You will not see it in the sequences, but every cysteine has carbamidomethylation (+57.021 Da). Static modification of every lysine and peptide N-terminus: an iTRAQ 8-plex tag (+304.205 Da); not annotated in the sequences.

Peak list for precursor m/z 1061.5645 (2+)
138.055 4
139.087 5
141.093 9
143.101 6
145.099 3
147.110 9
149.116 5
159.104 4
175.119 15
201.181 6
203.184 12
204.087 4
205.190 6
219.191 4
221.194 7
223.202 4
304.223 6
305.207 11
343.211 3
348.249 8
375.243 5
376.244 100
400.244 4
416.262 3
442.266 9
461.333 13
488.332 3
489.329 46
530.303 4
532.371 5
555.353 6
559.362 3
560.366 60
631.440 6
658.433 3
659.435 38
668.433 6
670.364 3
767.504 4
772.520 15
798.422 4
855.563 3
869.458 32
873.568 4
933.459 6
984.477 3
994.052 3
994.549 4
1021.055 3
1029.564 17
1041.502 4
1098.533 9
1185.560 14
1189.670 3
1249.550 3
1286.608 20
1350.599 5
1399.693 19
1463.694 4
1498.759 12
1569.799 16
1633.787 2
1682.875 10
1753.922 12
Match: AIAVLTSGGDAQGM[Oxidation]NAAVR - high
Mods: oxidation on M14; Elemental formula: C81[13C]7H152N27[15N]O30S; Precursor mass error: -0.5 ppm; Matched intensity: 73%; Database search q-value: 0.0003
Fragment annotation:
y1 175.12
y4 416.26
y5 530.30
y9 933.46
y13 1249.55
y14 1350.60
y15 1463.69
y17 1633.79
b1 376.24
b2 489.33
b3 560.37
b4 659.44
b5 772.52
b6 873.57
b10 1189.67
y7-CH4SO 670.36
y8-CH4SO 798.42
y9-CH4SO 869.46
y10-CH4SO 984.48
y11-CH4SO 1041.50
y13-CH4SO 1185.56
y14-CH4SO 1286.61
y15-CH4SO 1399.69
y16-CH4SO 1498.76
y17-CH4SO 1569.80
y18-CH4SO 1682.88
b6-H2O 855.56
a1 348.25
a2 461.33
a3 532.37
a4 631.44
precursor-CH4SO++ 1029.56

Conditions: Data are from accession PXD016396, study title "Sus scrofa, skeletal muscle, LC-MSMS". Taxonomy: Sus scrofa domesticus. Sample conditions: run type: fraction series; strain: Duroc x Landrace x Large White crossbred; material: longissimus dorsi skeletal muscle; multiplexed diets: control (1.31% lysine), lysine deficiency (0.83% lysine), lysine rescue, pooled reference; fraction: 8. Proteins were subjected to digestion with trypsin. MS/MS on Orbitrap Fusion, fragmentation by HCD.